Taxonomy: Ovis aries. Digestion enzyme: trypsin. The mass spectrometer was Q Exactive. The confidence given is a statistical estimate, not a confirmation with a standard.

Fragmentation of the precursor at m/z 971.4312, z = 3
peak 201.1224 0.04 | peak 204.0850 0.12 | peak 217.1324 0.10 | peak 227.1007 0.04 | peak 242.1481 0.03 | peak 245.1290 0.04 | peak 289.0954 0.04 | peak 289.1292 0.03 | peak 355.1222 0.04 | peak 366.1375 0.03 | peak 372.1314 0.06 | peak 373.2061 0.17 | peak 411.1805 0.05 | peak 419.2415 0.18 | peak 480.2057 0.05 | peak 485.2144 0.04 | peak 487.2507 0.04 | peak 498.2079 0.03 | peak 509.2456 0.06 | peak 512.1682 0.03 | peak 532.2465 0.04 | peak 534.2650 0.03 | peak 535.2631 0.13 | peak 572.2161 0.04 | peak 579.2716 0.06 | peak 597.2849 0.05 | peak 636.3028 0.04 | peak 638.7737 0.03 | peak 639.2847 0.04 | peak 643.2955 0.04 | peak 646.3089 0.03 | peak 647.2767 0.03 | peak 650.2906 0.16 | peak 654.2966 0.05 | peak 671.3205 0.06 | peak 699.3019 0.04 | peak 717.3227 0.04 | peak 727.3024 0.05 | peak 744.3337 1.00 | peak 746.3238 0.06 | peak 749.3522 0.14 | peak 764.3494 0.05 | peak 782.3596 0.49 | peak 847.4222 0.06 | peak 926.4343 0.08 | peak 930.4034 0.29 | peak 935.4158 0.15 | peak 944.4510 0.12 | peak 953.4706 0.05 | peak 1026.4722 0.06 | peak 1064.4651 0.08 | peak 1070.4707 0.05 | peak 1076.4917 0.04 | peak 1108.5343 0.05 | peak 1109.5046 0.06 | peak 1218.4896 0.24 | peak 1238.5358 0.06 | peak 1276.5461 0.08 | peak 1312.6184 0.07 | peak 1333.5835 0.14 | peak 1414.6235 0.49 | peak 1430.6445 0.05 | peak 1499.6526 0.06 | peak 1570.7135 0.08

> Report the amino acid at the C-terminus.
That is lysine (K).

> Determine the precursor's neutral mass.
Take the m/z, subtract 1.00728, multiply what remains by 3, and you get 2911.272 Da.

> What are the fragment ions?
373.2061 y3+ | 487.2507 y4+ | 647.2767 y5+ | 744.3337 y6+ | 930.4034 y7+ | 1218.4896 y9+ | 1414.6235 y11+ | 411.1805 b3+ | 498.2079 b4+ | 597.2849 b5+ | 654.2966 b6+ | 782.3596 b7+ | 1026.4722 b9+ | 1312.6184 b12+ | 727.3024 y6-NH3+ | 650.2906 y10-H2O++ | 699.3019 y11-NH3++ | 935.4158 y16-NH3++ | 480.2057 b4-H2O+ | 579.2716 b5-H2O+ | 636.3028 b6-H2O+ | 764.3494 b7-H2O+ | 1109.5046 b10-H2O+ | 1076.4917 b19-NH3++ | 217.1324 int(PF-CO) | 227.1007 int(EP) | 245.1290 int(PF) | 289.0954 int(C(+57.02)Q) | 372.1314 int(PC(+57.02)N) | 485.2144 int(PVC(+57.02)Q)

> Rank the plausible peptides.
C(+57.02)LHSVGQPFTGQGEPVC(+57.02)QWPC(+57.02)NPEK, probability 99%

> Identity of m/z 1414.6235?
The ion y11+ accounts for m/z 1414.6235: the last 11 residues (PVCQWPCNPEK), charge 1+.